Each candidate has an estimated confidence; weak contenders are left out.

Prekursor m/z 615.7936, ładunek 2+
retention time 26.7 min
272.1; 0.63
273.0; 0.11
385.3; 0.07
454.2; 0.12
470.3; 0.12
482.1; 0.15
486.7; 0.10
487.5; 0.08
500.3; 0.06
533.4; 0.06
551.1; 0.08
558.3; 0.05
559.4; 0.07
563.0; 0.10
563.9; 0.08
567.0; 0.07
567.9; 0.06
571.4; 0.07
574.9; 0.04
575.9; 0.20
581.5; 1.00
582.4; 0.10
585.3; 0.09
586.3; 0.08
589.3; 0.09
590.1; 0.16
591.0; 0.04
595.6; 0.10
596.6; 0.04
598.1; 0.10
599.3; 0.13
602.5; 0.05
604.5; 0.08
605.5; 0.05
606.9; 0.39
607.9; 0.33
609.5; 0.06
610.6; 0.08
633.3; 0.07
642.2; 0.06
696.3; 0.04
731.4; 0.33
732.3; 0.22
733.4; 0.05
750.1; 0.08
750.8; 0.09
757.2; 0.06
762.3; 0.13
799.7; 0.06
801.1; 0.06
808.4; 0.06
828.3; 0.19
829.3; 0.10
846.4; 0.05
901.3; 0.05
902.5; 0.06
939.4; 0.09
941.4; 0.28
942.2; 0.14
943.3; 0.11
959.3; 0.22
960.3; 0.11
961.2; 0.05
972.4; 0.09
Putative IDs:
#1 EEAGIC(cam)N(deam)AIPR, probability 0.95
PTMs: carbamidomethylation on C6 and deamidation on N7
Formula: C50H83N15O19S
Monoisotopic mass: 1229.5710 Da
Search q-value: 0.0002
Neutral mass: 1229.573 Da
Assignments:
272.1; 0.63 y2
273.0; 0.11 unknown
385.3; 0.07 y3
454.2; 0.12 unknown
470.3; 0.12 unknown
482.1; 0.15 b5-H2O
486.7; 0.10 y9^2
487.5; 0.08 unknown
500.3; 0.06 b5
533.4; 0.06 unknown
551.1; 0.08 unknown
558.3; 0.05 unknown
559.4; 0.07 unknown
563.0; 0.10 unknown
563.9; 0.08 unknown
567.0; 0.07 unknown
567.9; 0.06 unknown
571.4; 0.07 y5
574.9; 0.04 unknown
575.9; 0.20 unknown
581.5; 1.00 unknown
582.4; 0.10 unknown
585.3; 0.09 unknown
586.3; 0.08 unknown
589.3; 0.09 unknown
590.1; 0.16 unknown
591.0; 0.04 unknown
595.6; 0.10 unknown
596.6; 0.04 unknown
598.1; 0.10 unknown
599.3; 0.13 unknown
602.5; 0.05 unknown
604.5; 0.08 unknown
605.5; 0.05 unknown
606.9; 0.39 parent-H2O^2
607.9; 0.33 unknown
609.5; 0.06 unknown
610.6; 0.08 unknown
633.3; 0.07 unknown
642.2; 0.06 b6-H2O
696.3; 0.04 unknown
731.4; 0.33 y6
732.3; 0.22 unknown
733.4; 0.05 unknown
750.1; 0.08 unknown
750.8; 0.09 unknown
757.2; 0.06 b7-H2O
762.3; 0.13 unknown
799.7; 0.06 unknown
801.1; 0.06 unknown
808.4; 0.06 unknown
828.3; 0.19 b8-H2O
829.3; 0.10 unknown
846.4; 0.05 b8
901.3; 0.05 y8
902.5; 0.06 unknown
939.4; 0.09 unknown
941.4; 0.28 b9-H2O
942.2; 0.14 b9-H2O+i
943.3; 0.11 unknown
959.3; 0.22 b9
960.3; 0.11 b9+i
961.2; 0.05 unknown
972.4; 0.09 y9

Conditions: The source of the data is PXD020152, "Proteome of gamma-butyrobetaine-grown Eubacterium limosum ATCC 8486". Sample from Eubacterium limosum. Experimental condition: strain: ATCC 8486; genome: CP019962.1; material: cells; treatment: gamma-butyrobetaine as growth substrate; dose: 50 mM; medium: defined anaerobic low salt medium. The enzyme used for digestion was trypsin. MS/MS acquired on Orbitrap Fusion. MS2 resolution: low (0.5 m/z tolerance).